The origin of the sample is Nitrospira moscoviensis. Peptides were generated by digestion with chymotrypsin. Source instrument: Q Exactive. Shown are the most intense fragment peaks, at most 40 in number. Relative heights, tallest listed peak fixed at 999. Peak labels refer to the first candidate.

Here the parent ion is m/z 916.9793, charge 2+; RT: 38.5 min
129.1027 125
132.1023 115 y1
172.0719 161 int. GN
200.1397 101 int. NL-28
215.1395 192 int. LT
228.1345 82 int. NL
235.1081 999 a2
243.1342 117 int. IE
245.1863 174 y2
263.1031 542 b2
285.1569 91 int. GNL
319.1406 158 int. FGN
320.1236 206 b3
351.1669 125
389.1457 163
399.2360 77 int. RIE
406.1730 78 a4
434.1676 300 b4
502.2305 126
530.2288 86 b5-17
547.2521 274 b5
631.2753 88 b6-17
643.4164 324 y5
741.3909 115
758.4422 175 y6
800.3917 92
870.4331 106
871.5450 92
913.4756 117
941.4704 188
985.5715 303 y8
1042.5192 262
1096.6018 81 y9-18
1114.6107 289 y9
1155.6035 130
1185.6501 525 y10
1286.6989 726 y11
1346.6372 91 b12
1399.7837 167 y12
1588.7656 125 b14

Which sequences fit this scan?
DFGNLTAENIDRIEIL
P(correct): 99%

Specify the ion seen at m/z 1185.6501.
That peak, m/z 1185.6501, is y10: the last 10 residues (AENIDRIEIL), charge 1+.

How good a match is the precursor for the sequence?
Expected m/z 916.9731; deviation +6.8 ppm.

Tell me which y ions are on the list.
y1, y2, y5, y6, y8, y9, y10, y11 and y12.